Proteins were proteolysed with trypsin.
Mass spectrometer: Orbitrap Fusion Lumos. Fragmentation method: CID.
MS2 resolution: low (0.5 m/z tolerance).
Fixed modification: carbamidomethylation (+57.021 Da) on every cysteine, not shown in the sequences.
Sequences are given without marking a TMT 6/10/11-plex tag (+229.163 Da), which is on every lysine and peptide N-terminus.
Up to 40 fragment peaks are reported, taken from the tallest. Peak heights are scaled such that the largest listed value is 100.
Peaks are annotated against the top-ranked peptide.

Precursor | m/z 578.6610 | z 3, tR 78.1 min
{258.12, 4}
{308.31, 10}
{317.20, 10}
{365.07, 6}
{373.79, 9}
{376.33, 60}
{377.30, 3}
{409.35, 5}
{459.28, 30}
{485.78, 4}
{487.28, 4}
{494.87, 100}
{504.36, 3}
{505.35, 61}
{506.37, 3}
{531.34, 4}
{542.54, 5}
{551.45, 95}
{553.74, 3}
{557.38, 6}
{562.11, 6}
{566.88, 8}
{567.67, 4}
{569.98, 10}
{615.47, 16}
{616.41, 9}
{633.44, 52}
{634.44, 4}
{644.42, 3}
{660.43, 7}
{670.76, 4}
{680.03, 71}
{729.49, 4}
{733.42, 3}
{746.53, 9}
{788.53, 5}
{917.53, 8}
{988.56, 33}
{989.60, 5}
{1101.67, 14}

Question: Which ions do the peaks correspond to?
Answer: 494.87 (b7 2+), 551.45 (b8 2+), 680.03 (b10 2+), 505.35 (y2), 376.33 (y1), 633.44 (y3), 988.56 (b7), 459.28 (b6 2+), 615.47 (b9 2+ or y3-H2O), 1101.67 (b8), 317.20 (y3 2+), 746.53 (y4), 373.79 (y4 2+), 917.53 (b6), 660.43 (b4), 989.60 (b7 M+1), 788.53 (b5), 542.54 (b8-H2O 2+), 409.35 (y5 2+), 487.28 (y2-H2O), 729.49 (y4-NH3), 634.44 (y3 M+1), 531.34 (b3), 485.78 (b7-H2O 2+), 506.37 (y2 M+1), 377.30 (y1 M+1)

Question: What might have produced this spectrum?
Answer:
* TSIEQEALQEK (99%)

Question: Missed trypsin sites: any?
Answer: It has none.

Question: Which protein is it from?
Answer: Centrosomal protein of 78 kDa (CEP78, Q5JTW2), residues 452 to 462.

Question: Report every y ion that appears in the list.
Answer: y1, y2, y3, y4 and y5.

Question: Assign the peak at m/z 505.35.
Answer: At m/z 505.35: y2, corresponding to the last 2 residues (EK), charge 1+.